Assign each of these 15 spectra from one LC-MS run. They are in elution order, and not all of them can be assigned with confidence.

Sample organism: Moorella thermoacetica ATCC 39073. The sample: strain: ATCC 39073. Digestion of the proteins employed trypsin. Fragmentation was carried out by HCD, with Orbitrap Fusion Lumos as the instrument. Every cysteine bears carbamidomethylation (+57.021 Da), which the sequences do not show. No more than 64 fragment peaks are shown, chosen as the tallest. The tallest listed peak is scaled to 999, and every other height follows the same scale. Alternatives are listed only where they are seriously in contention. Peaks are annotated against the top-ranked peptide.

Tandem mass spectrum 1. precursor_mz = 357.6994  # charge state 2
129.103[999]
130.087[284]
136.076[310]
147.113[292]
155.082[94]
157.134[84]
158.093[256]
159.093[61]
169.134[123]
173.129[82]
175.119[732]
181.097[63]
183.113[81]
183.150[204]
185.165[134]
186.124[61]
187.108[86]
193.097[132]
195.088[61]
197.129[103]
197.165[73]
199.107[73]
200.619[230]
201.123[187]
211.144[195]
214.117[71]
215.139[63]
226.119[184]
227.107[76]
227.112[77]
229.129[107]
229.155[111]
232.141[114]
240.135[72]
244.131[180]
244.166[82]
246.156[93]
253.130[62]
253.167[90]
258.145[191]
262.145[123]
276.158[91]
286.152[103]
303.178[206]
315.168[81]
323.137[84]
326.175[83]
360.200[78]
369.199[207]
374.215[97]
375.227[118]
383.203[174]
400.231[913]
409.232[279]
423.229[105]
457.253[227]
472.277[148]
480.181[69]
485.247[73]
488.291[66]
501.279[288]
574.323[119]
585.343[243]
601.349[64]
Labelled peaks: no assignments
Putative IDs: no confident match
Measured neutral mass: 713.384 Da

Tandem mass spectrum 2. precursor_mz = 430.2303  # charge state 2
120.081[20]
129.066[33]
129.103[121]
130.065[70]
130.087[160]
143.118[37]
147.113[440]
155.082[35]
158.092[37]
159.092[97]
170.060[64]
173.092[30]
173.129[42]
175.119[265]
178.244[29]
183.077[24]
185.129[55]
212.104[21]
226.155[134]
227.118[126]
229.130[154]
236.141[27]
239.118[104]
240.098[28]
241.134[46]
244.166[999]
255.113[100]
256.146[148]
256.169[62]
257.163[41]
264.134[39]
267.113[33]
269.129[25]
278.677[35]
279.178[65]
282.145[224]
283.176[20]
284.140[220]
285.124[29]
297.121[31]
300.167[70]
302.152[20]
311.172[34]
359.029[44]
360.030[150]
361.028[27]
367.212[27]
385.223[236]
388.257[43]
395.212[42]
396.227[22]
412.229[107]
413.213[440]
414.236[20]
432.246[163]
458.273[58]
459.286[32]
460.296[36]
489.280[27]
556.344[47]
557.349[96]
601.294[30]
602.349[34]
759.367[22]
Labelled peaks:
* 147.113 = y1 +K
* 432.246 = y4 +PST
* 602.349 = y6 +GI
* 129.103 = y1-H2O
* 130.087 = y1-NH3
* 414.236 = y4-H2O
* 240.098 = b2-H2O
* 297.121 = b3-H2O
Putative IDs:
1. EQGIPSTK (0.50)
Measured neutral mass: 858.446 Da

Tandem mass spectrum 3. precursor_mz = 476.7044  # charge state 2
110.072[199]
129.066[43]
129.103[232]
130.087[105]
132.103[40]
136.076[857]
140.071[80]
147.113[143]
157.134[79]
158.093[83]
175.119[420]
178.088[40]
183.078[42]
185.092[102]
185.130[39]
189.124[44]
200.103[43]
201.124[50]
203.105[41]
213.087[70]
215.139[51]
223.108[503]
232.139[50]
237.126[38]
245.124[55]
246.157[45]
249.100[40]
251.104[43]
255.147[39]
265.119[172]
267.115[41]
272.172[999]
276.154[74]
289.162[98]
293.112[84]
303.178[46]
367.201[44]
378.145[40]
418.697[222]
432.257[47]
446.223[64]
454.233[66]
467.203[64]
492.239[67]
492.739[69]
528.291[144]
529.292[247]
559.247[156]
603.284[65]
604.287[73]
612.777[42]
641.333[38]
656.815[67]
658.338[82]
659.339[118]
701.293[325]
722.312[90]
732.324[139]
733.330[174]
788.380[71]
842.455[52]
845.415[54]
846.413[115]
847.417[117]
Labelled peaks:
* 175.119 = y1 +R
* 272.172 = y2 +P
* 559.247 = y5 +GDD
* 722.312 = y6 +Y
* 158.093 = y1-NH3
* 255.147 = y2-NH3
* 213.087 = b2-H2O
* 203.105 = a2
* 136.076 = Y immonium
Putative IDs:
1. ETYGDDPR (0.65)
Measured neutral mass: 951.394 Da

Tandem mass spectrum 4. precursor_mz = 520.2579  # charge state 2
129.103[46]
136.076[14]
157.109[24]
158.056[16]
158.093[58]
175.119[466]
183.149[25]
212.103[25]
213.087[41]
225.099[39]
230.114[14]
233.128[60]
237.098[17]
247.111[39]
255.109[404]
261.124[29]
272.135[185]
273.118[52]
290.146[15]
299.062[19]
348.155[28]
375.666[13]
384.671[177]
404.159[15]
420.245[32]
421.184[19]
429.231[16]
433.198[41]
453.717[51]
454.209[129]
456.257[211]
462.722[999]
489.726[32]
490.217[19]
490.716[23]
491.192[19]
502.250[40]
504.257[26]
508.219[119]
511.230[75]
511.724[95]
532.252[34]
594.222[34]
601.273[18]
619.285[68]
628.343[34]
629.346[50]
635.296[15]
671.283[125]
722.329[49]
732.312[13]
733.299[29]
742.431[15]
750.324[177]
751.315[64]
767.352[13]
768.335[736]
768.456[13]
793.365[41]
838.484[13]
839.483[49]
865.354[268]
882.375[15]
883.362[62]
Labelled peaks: no assignments
Putative IDs: unassigned
Measured neutral mass: 1038.501 Da
A peptide near this m/z would explain some peaks: DRPYSMDR, charge 2, m/z 520.24; its peaks: y1 175.119, b2 272.135, y2 290.146, y3 421.184, y4 508.219, b4 532.252, b5 619.285, y5 671.283, b6 750.324, y6 768.335, b7 865.354

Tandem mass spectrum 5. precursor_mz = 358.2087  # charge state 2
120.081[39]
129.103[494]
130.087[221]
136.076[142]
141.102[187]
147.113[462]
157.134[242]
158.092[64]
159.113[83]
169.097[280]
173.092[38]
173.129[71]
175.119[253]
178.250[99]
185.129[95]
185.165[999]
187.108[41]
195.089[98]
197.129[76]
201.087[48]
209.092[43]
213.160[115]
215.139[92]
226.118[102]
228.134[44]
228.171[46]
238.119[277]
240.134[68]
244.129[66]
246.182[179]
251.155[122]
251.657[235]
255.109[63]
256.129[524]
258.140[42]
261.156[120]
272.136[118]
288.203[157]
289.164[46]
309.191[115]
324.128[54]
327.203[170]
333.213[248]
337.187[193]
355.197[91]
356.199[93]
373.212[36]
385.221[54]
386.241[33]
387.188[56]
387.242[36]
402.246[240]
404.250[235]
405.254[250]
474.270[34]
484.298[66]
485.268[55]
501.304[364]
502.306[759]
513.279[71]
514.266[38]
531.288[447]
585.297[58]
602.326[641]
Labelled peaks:
* 175.119 = y1 +R
* 402.246 = y4 +VGA
* 531.288 = y5 +E
* 185.129 = b2 +AL
* 158.092 = y1-NH3
* 385.221 = y4-NH3
* 513.279 = y5-H2O
* 514.266 = y5-NH3
* 157.134 = a2
Putative IDs:
1. ALEVGAR (0.30)
2. LAGDLAR (0.20)
3. IAADLGR (0.05)
Measured neutral mass: 714.403 Da

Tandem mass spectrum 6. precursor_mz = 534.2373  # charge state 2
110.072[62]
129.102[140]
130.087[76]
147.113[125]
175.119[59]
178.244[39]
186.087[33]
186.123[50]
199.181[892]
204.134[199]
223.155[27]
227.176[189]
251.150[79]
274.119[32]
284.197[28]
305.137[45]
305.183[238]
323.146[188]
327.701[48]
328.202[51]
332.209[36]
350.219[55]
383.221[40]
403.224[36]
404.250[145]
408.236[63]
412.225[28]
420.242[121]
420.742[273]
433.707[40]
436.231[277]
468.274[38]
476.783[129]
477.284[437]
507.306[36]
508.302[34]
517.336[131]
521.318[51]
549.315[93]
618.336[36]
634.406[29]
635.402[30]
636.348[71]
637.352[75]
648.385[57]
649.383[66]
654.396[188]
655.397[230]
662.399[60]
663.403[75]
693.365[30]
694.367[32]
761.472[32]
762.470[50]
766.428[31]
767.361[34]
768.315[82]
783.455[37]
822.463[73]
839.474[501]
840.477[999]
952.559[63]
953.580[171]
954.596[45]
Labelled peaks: no assignments
Putative IDs: no reliable match
Measured neutral mass: 1066.460 Da

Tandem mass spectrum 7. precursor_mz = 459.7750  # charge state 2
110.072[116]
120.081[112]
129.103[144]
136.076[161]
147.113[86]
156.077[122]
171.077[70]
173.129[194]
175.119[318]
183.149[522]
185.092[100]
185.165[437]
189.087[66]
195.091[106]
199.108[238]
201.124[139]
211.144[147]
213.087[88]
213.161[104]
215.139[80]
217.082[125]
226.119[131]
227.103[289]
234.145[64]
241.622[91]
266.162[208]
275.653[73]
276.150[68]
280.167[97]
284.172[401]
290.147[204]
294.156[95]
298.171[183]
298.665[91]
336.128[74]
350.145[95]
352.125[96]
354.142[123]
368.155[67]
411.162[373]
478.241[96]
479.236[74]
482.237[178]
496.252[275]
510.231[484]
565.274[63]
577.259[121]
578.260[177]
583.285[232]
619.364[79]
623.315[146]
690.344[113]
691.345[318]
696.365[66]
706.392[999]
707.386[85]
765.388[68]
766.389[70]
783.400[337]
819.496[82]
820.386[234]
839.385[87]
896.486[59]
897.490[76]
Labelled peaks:
* 175.119 = y1 +R
* 619.364 = y5
* 706.392 = y6 +S
* 213.161 = b2 +VI
* 185.165 = a2
Putative IDs:
1. VISTVMLR (0.35)
Measured neutral mass: 917.535 Da
Probably co-isolated: SEHGVITDPISLSPDHK, charge 4, m/z 458.74; its peaks: y1 147.113, b2 217.082, y2 284.172, b3 354.142, b4 411.162, y4 496.252, b5 510.231, y5 583.285, b6 623.315, y6 696.365, y7 783.400, b8 839.385, y8 896.486

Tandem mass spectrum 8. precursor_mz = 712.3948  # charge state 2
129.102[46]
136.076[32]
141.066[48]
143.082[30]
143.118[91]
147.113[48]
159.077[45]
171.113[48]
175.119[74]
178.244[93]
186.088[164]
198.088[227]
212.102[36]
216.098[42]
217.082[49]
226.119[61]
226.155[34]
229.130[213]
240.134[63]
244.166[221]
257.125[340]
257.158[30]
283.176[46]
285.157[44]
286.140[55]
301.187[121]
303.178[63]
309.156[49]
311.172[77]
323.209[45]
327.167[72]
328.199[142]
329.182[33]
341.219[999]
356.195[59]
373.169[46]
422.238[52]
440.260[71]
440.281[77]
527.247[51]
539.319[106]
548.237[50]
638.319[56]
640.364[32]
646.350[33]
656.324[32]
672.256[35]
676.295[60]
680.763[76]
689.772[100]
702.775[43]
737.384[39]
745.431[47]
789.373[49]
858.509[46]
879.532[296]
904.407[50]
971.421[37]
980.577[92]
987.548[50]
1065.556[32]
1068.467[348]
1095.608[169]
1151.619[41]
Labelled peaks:
* 147.113 = y1 +K
* 244.166 = y2 +P
* 341.219 = y3 +P
* 879.532 = y8
* 980.577 = y9 +T
* 1095.608 = y10 +D
* 159.077 = b2 +AS
* 216.098 = b3 +G
* 329.182 = b4 +L
* 129.102 = y1-H2O
* 226.155 = y2-H2O
* 323.209 = y3-H2O
* 141.066 = b2-H2O
* 198.088 = b3-H2O
* 311.172 = b4-H2O
* 527.247 = b6-H2O
* 1065.556 = b11-H2O
* 301.187 = a4
* 143.118 = internal GL-CO
* 171.113 = internal GL
* 217.082 = internal DT
* 226.119 = internal PQ
* 286.140 = internal GLD
* 309.156 = internal TPQ-H2O
* 327.167 = internal TPQ
* 373.169 = internal SGLD
* 539.319 = internal PQTIV
Putative IDs:
1. ASGLDTPQTIVPPK (0.98)
Formula: C63H106N16O21
Intensity explained: 53%
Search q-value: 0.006
Measured neutral mass: 1422.775 Da

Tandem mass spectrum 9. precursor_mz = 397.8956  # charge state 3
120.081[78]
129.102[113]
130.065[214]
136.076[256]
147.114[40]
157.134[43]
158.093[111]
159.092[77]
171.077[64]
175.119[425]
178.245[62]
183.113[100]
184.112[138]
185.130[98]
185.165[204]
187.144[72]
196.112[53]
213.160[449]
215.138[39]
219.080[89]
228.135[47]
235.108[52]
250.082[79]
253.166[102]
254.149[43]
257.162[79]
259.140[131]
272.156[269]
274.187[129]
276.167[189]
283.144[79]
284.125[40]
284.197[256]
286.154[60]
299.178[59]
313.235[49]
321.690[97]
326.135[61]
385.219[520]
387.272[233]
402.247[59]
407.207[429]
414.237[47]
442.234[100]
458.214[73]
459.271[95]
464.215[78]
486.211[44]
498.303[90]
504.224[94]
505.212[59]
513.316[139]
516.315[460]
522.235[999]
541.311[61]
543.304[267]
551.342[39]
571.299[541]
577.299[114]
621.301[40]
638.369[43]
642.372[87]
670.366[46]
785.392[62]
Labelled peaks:
* 175.119 = y1 +R
* 274.187 = y2 +V
* 387.272 = y3 +L
* 516.315 = y4 +E
* 464.215 = b4
* 577.299 = b5 +L
* 158.093 = y1-NH3
* 257.162 = y2-NH3
* 498.303 = y4-H2O
* 414.237 = internal KGDL
* 136.076 = Y immonium
Putative IDs:
1. YKGDLVELVR (0.95)
Formula: C54H90N14O16
Intensity explained: 22%
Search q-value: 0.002
Measured neutral mass: 1190.665 Da
Probably co-isolated: IRDWVDMTR, charge 3, m/z 397.87; its peaks: y2 276.167, b3 385.219, y3 407.207, y4 522.235, b4 571.299, y5 621.301, b5 670.366, b6 785.392

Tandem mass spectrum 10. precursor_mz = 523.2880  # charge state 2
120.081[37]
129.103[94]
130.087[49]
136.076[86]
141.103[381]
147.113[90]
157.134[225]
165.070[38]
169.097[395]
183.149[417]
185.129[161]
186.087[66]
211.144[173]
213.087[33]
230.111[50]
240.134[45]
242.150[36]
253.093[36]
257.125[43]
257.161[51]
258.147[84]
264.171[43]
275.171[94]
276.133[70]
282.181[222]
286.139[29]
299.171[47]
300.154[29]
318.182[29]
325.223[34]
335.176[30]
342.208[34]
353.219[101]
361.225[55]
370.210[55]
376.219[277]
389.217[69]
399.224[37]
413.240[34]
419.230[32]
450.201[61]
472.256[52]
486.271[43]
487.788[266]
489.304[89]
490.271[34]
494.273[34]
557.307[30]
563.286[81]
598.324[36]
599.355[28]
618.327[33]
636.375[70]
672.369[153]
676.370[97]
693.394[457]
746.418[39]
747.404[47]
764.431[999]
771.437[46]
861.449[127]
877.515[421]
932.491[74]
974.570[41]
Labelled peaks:
* 676.370 = y6
* 861.449 = y9 +GAG
* 932.491 = y10 +A
* 185.129 = b2 +LA
* 242.150 = b3 +G
* 370.210 = b5 +AG
* 598.324 = b7 +DI
* 157.134 = a2
Putative IDs:
1. LAGAGDITTAR (0.45)
Measured neutral mass: 1044.561 Da
Probably co-isolated: APIAGFITQK, charge 2, m/z 523.31; its peaks: y1 147.113, b2 169.097, y2 275.171, b3 282.181, b4 353.219, y3 376.219, y4 489.304, y5 636.375, y6 693.394, y7 764.431, y8 877.515, y9 974.570

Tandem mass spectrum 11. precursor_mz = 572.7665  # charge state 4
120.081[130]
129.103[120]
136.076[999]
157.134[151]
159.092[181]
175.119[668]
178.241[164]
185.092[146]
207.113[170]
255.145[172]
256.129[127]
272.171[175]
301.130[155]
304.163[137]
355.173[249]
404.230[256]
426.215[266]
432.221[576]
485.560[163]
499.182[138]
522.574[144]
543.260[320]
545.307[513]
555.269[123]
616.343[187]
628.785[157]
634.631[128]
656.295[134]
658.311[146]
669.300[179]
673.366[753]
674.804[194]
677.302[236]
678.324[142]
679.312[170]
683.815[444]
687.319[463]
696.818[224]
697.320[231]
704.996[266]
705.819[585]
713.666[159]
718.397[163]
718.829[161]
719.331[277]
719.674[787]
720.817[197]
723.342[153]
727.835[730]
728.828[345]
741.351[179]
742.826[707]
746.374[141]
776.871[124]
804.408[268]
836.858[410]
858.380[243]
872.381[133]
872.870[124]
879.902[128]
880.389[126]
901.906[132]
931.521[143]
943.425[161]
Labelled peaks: no assignments
Putative IDs: not identified
Measured neutral mass: 2287.037 Da

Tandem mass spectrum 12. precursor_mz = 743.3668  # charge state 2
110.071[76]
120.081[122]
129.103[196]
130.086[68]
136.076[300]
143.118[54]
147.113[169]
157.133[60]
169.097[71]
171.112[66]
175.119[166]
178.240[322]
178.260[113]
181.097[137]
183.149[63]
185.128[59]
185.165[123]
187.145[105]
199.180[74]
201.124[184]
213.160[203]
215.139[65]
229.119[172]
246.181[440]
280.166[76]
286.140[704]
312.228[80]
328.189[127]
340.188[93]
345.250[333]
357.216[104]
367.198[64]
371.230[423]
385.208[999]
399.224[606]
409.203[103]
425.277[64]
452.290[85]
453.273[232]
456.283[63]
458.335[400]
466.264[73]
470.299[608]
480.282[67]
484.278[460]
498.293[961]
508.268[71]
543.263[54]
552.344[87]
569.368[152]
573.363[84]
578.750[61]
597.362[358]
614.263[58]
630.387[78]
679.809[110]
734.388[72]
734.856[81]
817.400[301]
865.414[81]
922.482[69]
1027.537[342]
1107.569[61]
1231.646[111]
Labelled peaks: no assignments
Putative IDs: not identified
Measured neutral mass: 1484.719 Da

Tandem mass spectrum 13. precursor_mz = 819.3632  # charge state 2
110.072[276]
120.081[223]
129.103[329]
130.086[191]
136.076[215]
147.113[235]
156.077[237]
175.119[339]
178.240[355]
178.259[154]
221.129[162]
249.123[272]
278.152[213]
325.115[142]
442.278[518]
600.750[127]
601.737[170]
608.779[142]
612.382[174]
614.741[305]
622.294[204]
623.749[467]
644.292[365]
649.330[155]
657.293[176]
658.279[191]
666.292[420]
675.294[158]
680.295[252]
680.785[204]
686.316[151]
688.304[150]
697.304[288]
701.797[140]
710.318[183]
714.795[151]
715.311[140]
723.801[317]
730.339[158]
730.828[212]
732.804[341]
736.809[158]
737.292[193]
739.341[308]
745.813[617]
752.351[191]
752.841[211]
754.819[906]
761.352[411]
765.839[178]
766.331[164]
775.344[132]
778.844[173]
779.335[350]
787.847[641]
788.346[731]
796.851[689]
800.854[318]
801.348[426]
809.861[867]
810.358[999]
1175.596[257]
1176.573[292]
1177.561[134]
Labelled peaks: no assignments
Putative IDs: none found
Measured neutral mass: 1636.712 Da

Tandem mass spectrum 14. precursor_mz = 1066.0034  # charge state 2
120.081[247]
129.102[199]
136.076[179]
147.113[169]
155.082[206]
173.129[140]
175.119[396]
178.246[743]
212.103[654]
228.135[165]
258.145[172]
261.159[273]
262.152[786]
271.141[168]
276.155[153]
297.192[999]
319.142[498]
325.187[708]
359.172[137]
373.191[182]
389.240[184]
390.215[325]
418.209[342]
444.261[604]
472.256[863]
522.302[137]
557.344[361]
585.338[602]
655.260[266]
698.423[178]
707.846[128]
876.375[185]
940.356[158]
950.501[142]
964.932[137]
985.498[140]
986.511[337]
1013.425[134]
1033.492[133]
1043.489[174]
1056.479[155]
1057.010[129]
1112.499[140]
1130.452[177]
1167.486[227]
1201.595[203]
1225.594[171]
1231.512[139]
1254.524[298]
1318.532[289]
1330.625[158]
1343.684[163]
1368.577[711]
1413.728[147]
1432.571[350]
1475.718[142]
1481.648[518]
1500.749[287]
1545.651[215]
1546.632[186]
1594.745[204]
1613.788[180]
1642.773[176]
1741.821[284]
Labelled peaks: no assignments
Putative IDs: not identified
Measured neutral mass: 2129.992 Da

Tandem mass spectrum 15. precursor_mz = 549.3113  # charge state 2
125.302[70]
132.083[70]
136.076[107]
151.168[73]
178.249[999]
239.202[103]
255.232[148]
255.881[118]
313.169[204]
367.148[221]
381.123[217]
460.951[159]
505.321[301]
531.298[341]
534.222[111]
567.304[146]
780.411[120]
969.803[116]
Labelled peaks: no assignments
Putative IDs: no confident match
Measured neutral mass: 1096.608 Da